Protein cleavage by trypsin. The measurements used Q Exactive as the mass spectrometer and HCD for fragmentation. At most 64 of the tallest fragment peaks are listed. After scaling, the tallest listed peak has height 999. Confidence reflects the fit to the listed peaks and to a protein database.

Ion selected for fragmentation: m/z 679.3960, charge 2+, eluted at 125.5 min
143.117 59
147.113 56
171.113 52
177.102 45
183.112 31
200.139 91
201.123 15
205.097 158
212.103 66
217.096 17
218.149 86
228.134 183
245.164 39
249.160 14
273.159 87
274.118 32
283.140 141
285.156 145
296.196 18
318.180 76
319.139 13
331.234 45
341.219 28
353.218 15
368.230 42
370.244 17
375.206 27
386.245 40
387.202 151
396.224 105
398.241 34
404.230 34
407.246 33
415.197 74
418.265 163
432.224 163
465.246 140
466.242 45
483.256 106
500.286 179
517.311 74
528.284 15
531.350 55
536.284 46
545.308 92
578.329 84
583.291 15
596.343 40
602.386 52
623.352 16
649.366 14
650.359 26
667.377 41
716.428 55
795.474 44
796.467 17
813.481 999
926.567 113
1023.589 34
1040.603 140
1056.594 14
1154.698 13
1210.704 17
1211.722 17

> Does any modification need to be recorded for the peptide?
No, nothing to report.

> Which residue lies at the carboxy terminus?
The residue is lysine (K).

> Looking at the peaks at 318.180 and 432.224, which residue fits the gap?
A difference of 114.044 is observed; it matches asparagine (N), residue mass 114.043.

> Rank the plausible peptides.
FGLNLPNALSIAK
Confidence in the match: 99%

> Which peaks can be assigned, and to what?
GL-CO internal: 143.117
y1: 147.113
GL internal: 171.113
a2: 177.102
y2-H2O: 200.139
y2-NH3: 201.123
b2: 205.097
PN internal: 212.103
y2: 218.149
LN internal: 228.134
PNA internal: 283.140
GLN internal: 285.156
b3: 318.180
y3: 331.234
LNL internal: 341.219
LPNA internal: 396.224
y8-H2O²⁺: 398.241
a4: 404.230
y8²⁺: 407.246
b4-NH3: 415.197
y4: 418.265
b4: 432.224
PNALS internal: 483.256
a5: 517.311
b5-NH3: 528.284
y5: 531.350
b5: 545.308
PNALSI internal: 596.343
y6: 602.386
y7: 716.428
y8-H2O: 795.474
y8: 813.481
y9: 926.567
y10-NH3: 1023.589
y10: 1040.603
y12: 1210.704

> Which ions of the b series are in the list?
b2, b3, b4 and b5.

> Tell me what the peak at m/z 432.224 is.
m/z 432.224 is labelled b4, which refers to the first 4 residues (FGLN), charge 1+.

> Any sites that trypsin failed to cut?
Missed sites: 0.

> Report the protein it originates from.
Ribonucleoside-triphosphate reductase class III catalytic subunit (MMINT_09050, R9T6P6, Methanomassiliicoccus intestinalis), residues 184 to 196.